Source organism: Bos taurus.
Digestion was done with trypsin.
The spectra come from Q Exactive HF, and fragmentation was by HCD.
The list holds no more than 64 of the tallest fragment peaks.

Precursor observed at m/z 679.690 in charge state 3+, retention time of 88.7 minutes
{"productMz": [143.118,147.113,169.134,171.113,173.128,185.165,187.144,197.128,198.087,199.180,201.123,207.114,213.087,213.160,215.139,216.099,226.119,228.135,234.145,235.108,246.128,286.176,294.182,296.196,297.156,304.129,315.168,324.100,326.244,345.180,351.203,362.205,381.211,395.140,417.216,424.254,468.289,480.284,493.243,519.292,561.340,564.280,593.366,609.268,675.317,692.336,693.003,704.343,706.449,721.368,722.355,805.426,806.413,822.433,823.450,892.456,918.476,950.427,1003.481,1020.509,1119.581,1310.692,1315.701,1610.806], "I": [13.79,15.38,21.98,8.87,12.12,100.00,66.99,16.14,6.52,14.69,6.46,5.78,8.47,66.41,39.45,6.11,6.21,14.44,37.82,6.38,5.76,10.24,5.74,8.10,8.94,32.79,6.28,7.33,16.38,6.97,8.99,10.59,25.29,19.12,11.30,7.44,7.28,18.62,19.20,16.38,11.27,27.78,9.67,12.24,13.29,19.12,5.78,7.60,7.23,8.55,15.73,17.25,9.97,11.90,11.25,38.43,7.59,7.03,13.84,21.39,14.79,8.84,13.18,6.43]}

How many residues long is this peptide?
Peptide length = 18 residues.

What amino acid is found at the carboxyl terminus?
Lysine, symbol K.

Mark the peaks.
147.11 -> y(1)+, 173.13 -> internal SL-CO, 187.14 -> a(2)+, 197.13 -> b(2)-H2O+, 198.09 -> internal QS-H2O, 201.12 -> internal SL, 207.11 -> internal AY-CO, 215.14 -> b(2)+, 216.10 -> internal QS, 228.14 -> internal VQ, 234.15 -> y(2)+, 235.11 -> internal AY, 286.18 -> b(3)+, 296.20 -> internal PVV, 297.16 -> internal VQS-H2O, 315.17 -> internal VQS, 324.10 -> internal YC[Carbamidomethyl], 345.18 -> y(3)-NH3+, 362.21 -> y(3)+, 395.14 -> internal AYC[Carbamidomethyl], 424.25 -> internal PVVQ, 493.24 -> y(4)+, 564.28 -> y(5)+, 609.27 -> b(5)+, 675.32 -> y(6)-NH3+, 692.34 -> y(6)+, 704.34 -> b(6)-H2O+, 722.36 -> b(6)+, 805.43 -> y(7)+, 892.46 -> y(8)+, 918.48 -> b(8)+, 1003.48 -> y(9)-NH3+, 1020.51 -> y(9)+, 1119.58 -> y(10)+, 1315.70 -> y(12)+

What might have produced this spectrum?
TLAYC[Carbamidomethyl]IPVVQSLQAMQSK, probability 99%